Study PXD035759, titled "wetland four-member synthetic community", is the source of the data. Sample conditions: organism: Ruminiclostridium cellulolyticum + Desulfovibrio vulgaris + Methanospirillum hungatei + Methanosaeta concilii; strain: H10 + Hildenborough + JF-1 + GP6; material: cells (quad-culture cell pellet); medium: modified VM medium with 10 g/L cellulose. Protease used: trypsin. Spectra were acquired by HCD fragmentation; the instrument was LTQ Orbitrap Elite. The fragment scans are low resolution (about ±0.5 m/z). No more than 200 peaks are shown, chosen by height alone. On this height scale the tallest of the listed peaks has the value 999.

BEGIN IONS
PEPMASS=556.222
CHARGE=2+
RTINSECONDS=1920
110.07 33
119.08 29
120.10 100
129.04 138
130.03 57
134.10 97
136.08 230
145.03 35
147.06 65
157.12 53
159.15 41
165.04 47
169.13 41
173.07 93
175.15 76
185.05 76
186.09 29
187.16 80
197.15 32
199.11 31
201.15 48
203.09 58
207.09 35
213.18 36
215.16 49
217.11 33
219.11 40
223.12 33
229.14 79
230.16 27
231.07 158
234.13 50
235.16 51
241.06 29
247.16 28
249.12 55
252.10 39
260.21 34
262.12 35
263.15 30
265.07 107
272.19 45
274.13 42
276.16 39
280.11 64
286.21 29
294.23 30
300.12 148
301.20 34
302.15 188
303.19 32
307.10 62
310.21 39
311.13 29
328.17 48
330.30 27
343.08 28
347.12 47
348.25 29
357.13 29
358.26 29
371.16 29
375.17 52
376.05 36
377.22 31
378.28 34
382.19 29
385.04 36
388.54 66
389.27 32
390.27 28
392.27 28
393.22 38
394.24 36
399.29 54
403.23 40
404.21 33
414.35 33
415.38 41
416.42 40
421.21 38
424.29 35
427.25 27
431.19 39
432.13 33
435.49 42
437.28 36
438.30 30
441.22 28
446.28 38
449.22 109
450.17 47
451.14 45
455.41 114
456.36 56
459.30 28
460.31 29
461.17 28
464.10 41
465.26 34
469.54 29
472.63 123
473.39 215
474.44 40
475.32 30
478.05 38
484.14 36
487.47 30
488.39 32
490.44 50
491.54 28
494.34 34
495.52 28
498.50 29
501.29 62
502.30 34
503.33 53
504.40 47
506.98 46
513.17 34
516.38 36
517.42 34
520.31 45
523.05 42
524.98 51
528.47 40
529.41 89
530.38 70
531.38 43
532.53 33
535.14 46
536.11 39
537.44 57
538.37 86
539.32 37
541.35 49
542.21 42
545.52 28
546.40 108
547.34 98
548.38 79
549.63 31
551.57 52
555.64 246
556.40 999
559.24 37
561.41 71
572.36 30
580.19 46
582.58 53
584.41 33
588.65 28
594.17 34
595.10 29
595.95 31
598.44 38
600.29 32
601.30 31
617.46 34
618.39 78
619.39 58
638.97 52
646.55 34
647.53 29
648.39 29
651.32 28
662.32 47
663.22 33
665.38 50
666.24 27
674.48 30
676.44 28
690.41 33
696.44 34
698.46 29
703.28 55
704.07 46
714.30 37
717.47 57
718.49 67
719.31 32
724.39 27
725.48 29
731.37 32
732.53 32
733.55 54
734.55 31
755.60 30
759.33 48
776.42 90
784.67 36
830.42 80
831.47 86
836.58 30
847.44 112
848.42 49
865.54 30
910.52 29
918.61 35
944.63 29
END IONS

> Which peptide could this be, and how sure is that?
{"DDAFVNNAMD": "99%"}

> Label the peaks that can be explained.
134.10 (y_1), 265.07 (y_2), 450.17 (y_4), 231.07 (b_2), 302.15 (b_3), 449.22 (b_4), 662.32 (b_6), 776.42 (b_7), 847.44 (b_8), 431.19 (b_4-H2O), 203.09 (a_2), 274.13 (a_3), 421.21 (a_4), 120.10 (imm F), 848.42 (b_8 13C)

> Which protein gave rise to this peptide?
SLH domain-containing protein (Ccel_3398, B8I1Q1, Ruminiclostridium cellulolyticum), residues 626 to 635.

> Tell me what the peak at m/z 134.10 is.
m/z 134.10 is identified as y_1, representing the last residue (D), charge 1+.